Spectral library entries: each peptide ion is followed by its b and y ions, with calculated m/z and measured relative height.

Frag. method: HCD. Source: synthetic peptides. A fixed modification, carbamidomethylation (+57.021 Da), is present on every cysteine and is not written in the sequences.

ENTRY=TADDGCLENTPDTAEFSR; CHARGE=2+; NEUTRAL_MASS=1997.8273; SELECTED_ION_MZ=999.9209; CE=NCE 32
|m/z|Abund|assignment|
|:-:|:-:|:-:|
|173.092|90|b2|
|175.119|50|y1|
|262.151|90|y2|
|288.119|60|b3|
|403.146|60|b4|
|409.219|160|y3|
|460.167|40|b5|
|538.262|130|y4|
|609.299|100|y5|
|620.198|60|b6|
|710.347|310|y6|
|733.282|40|b7|
|825.374|60|y7|
|862.325|40|b8|
|922.427|999|y8|
|976.368|20|b9|
|1023.474|290|y9|
|1077.415|30|b10|
|1137.517|460|y10|
|1266.560|410|y11|
|1379.644|240|y12|
|1539.674|50|y13|
|1596.696|60|y14|
|1711.723|20|y15|
|1826.750|10|y16|
$$$$

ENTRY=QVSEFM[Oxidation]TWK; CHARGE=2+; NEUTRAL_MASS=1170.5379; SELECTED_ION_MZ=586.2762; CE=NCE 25
|m/z|Abund|assignment|
|:-:|:-:|:-:|
|147.113|133|y1|
|228.134|266|b2|
|333.192|100|y2|
|434.240|166|y3|
|472.713|300|y7++|
|581.275|233|y4|
|728.344|633|y5|
|839.360|33|b7|
|857.386|166|y6|
|944.418|999|y7|
|1043.487|33|y8|
$$$$

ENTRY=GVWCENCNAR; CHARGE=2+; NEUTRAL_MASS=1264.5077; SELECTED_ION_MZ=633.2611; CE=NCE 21
|m/z|Abund|assignment|
|:-:|:-:|:-:|
|157.097|30|b2|
|175.119|30|y1|
|246.156|20|y2|
|343.176|80|b3|
|360.199|60|y3|
|462.177|40|y7++|
|503.207|40|b4|
|520.230|40|y4|
|555.216|999|y8++|
|604.750|10|y9++|
|632.250|30|b5|
|634.273|120|y5|
|746.293|20|b6|
|763.315|150|y6|
|906.323|20|b7|
|923.346|250|y7|
|1091.403|10|b9|
|1109.425|70|y8|
$$$$

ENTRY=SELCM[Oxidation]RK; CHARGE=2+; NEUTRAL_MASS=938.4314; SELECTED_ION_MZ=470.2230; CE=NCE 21
|m/z|Abund|assignment|
|:-:|:-:|:-:|
|147.113|80|y1|
|217.082|380|b2|
|305.644|40|y4++|
|362.186|999|y5++|
|397.170|20|b6++|
|426.707|120|y6++|
|450.249|80|y3|
|490.197|20|b4|
|610.280|330|y4|
|723.364|360|y5|
|793.333|80|b6|
$$$$

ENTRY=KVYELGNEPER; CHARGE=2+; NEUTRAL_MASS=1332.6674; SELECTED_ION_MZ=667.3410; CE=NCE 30
|m/z|Abund|assignment|
|:-:|:-:|:-:|
|175.119|116|y1|
|228.171|189|b2|
|391.234|63|b3|
|401.214|273|y3|
|520.277|63|b4|
|530.257|53|y4|
|553.759|21|y9++|
|633.361|95|b5|
|644.300|74|y5|
|690.382|11|b6|
|701.321|578|y6|
|814.405|420|y7|
|933.468|53|b8|
|943.448|305|y8|
|1106.511|999|y9|
|1159.563|21|b10|
|1205.580|284|y10|
$$$$

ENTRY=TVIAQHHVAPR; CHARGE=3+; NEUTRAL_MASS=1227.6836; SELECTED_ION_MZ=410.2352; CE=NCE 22
|m/z|Abund|assignment|
|:-:|:-:|:-:|
|201.123|150|b2|
|343.209|20|y3|
|358.701|30|y6++|
|422.730|30|y7++|
|442.277|20|y4|
|458.249|180|y8++|
|514.791|999|y9++|
|564.325|30|y10++|
|579.336|20|y5|
|716.395|10|y6|
$$$$

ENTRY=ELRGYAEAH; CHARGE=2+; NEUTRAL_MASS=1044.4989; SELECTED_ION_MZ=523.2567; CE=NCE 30
|m/z|Abund|assignment|
|:-:|:-:|:-:|
|156.077|999|y1|
|227.114|370|y2|
|356.156|30|y3|
|399.235|40|b3|
|410.203|10|b7++|
|427.194|30|y4|
|458.735|260|y8++|
|590.257|10|y5|
|619.320|20|b5|
|647.278|30|y6|
|690.357|70|b6|
|819.400|519|b7|
|890.437|689|b8|
$$$$

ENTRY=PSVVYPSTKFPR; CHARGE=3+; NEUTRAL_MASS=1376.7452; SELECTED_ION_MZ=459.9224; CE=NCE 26
|m/z|Abund|assignment|
|:-:|:-:|:-:|
|175.119|30|y1|
|185.092|328|b2|
|272.172|89|y2|
|274.171|30|y4++|
|284.160|134|b3|
|324.695|60|y5++|
|368.211|30|y6++|
|383.229|134|b4|
|416.737|910|y7++|
|419.240|253|y3|
|498.269|716|y8++|
|546.292|224|b5|
|547.335|149|y4|
|547.803|403|y9++|
|597.338|477|y10++|
|640.854|895|y11++|
|648.383|179|y5|
|730.377|15|b7|
|735.415|209|y6|
|832.468|999|y7|
|995.531|239|y8|
|1094.599|104|y9|
$$$$

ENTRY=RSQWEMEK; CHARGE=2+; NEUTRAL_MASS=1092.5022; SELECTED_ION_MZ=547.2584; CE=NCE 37
|m/z|Abund|assignment|
|:-:|:-:|:-:|
|147.113|360|y1|
|244.140|30|b2|
|276.155|140|y2|
|279.643|50|b4++|
|344.164|30|b5++|
|372.199|160|b3|
|407.196|120|y3|
|536.238|30|y4|
|558.278|310|b4|
|687.321|999|b5|
|722.318|20|y5|
|818.361|390|b6|
|937.408|20|y7|
|947.404|290|b7|
$$$$

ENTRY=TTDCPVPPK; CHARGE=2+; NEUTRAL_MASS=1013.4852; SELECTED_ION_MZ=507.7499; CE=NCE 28
|m/z|Abund|assignment|
|:-:|:-:|:-:|
|147.113|70|y1|
|203.103|210|b2|
|244.166|140|y2|
|318.130|50|b3|
|341.218|999|y3|
|349.189|20|y6++|
|440.287|20|y4|
|457.226|30|y8++|
|478.160|70|b4|
|537.340|180|y5|
|575.213|30|b5|
|674.281|110|b6|
|697.370|150|y6|
|771.334|20|b7|
|812.397|559|y7|
|913.445|100|y8|
$$$$

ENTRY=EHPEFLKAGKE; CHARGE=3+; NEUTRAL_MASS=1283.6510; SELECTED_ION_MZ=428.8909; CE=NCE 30
|m/z|Abund|assignment|
|:-:|:-:|:-:|
|148.060|240|y1|
|247.106|10|b4++|
|266.658|60|y5++|
|267.109|739|b2|
|276.155|90|y2|
|323.200|30|y6++|
|333.177|140|y3|
|364.162|20|b3|
|396.734|50|y7++|
|404.214|360|y4|
|493.204|70|b4|
|509.782|999|y9++|
|532.309|330|y5|
|569.306|60|b10++|
|578.311|40|y10++|
|640.273|100|b5|
|645.393|190|y6|
|753.357|30|b6|
|792.461|320|y7|
|921.504|160|y8|
$$$$

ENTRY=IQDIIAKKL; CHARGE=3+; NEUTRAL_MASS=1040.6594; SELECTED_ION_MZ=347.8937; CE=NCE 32
|m/z|Abund|assignment|
|:-:|:-:|:-:|
|132.102|100|y1|
|230.168|10|y4++|
|242.150|210|b2|
|260.197|999|y2|
|286.710|100|y5++|
|343.252|40|y6++|
|357.177|609|b3|
|388.292|370|y3|
|455.790|130|b8++|
|459.329|659|y4|
|470.261|40|b4|
|572.413|410|y5|
|685.497|60|y6|
|800.524|40|y7|
$$$$

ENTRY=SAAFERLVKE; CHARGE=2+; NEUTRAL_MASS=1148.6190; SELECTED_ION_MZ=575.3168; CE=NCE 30
|m/z|Abund|assignment|
|:-:|:-:|:-:|
|148.060|110|y1|
|159.076|519|b2|
|230.114|300|b3|
|276.155|599|y2|
|331.666|30|b6++|
|375.224|50|y3|
|377.182|30|b4|
|387.229|20|y6++|
|388.208|30|b7++|
|460.764|150|y7++|
|488.308|10|y4|
|496.282|410|y8++|
|501.790|40|b9++|
|531.801|130|y9++|
|644.409|100|y5|
|662.326|80|b6|
|773.452|330|y6|
|775.410|210|b7|
|874.478|999|b8|
|920.520|320|y7|
|991.557|380|y8|
|1002.573|100|b9|
|1062.594|20|y9|
$$$$